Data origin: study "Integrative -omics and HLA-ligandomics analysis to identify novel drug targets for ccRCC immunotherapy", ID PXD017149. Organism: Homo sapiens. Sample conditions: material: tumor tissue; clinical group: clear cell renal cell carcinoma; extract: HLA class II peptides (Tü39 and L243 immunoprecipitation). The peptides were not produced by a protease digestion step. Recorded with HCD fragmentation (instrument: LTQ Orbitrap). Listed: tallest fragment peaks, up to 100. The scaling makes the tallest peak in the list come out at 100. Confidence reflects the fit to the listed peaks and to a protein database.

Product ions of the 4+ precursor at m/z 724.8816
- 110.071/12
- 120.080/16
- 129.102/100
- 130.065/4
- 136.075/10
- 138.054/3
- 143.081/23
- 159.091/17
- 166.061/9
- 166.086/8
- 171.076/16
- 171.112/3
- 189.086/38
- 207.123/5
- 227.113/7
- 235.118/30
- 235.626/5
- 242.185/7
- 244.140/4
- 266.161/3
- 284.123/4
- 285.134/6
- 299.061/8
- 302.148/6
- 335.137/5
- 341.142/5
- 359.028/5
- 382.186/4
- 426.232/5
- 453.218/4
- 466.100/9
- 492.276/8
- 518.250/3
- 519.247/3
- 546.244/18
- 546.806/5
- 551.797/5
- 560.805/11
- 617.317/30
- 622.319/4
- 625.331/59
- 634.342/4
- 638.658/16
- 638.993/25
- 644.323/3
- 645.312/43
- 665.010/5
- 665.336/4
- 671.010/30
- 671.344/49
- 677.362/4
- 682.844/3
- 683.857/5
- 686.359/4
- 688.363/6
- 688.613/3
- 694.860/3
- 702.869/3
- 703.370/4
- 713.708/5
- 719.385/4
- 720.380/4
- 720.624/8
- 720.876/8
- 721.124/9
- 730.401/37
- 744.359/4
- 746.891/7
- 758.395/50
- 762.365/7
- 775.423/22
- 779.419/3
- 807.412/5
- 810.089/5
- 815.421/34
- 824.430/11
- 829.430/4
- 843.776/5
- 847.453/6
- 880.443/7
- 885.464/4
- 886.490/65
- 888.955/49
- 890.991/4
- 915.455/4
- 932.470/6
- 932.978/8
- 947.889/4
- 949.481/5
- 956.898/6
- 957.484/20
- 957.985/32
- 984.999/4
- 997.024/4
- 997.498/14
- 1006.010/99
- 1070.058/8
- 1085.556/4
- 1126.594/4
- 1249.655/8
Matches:
- SRNGMVLKPHFHKDWQRRVATWF (high)
Molecular formula: C133H198N42O30S; Intensity explained: 69%; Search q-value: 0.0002; Order taken from the database: S1-R2, N3-M5, W15-R17, R18-W22
Fragment matches:
110.071 → imm H
120.080 → imm F
159.091 → imm W
166.086 → y1+
171.112 → internal-VA
207.123 → internal-PH-CO
227.113 → b2-NH3+
235.118 → internal-PH
242.185 → internal-LK
244.140 → b2+
266.161 → internal-HK
285.134 → internal-HF
382.186 → internal-PHF
492.276 → b9++
518.250 → a5+
519.247 → internal-PHFH
546.244 → b5+
551.797 → b10-H2O++
560.805 → b10++
617.317 → a6+
625.331 → y9++
634.342 → b11++
638.658 → y14+++
638.993 → y14+++ 13C
645.312 → b6+
671.010 → y15+++
671.344 → y15+++ 13C
682.844 → y10++
702.869 → b12++
703.370 → b12++ 13C
713.708 → y16+++
720.380 → precursor-H2O++++
720.624 → precursor-NH3++++
720.876 → precursor-NH3++++ 13C
721.124 → precursor-NH3++++ 13C2
730.401 → a7+
746.891 → y11++
758.395 → b7+
762.365 → internal-PHFHKD
779.419 → y6+
815.421 → y12++
824.430 → b14++
880.443 → y13-NH3++
886.490 → b8+
888.955 → y13++
957.484 → y14++
957.985 → y14++ 13C
997.498 → y15-NH3++
1006.010 → y15++
1070.058 → y16++
1126.594 → y17++
1249.655 → y9+